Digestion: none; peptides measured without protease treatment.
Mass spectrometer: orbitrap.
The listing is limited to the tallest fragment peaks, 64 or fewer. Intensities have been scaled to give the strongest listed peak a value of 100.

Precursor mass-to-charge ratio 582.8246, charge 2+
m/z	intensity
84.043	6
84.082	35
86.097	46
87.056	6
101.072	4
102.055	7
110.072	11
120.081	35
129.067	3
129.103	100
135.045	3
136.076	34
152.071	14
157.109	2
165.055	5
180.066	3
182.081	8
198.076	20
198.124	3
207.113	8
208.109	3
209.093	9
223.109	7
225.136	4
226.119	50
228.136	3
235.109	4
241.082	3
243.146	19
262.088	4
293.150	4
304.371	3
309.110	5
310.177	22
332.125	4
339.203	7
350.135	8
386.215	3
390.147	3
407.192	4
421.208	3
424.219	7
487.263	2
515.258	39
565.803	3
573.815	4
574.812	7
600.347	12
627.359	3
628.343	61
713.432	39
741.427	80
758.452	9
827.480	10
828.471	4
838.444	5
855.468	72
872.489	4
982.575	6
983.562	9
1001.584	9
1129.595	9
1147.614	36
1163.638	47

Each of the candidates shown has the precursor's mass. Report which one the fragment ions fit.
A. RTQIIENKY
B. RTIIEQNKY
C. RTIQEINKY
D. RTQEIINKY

Answer: D
b and y ion matches: 7 for A, 6 for B, 7 for C and 9 for D.

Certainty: 0.99
Peak labels: 84.043 -> imm E-H2O; 84.082 -> imm K-NH3; 86.097 -> imm L/I; 87.056 -> imm N; 101.072 -> imm Q; 102.055 -> imm E; 136.076 -> imm Y; 182.081 -> y1; 293.150 -> y2-NH3; 310.177 -> y2; 386.215 -> b3; 407.192 -> y3-NH3; 424.219 -> y3; 487.263 -> a4; 515.258 -> b4; 573.815 -> prec-H2O^2; 600.347 -> a5; 628.343 -> b5; 713.432 -> a6; 741.427 -> b6; 827.480 -> a7; 838.444 -> b7-NH3; 855.468 -> b7; 983.562 -> b8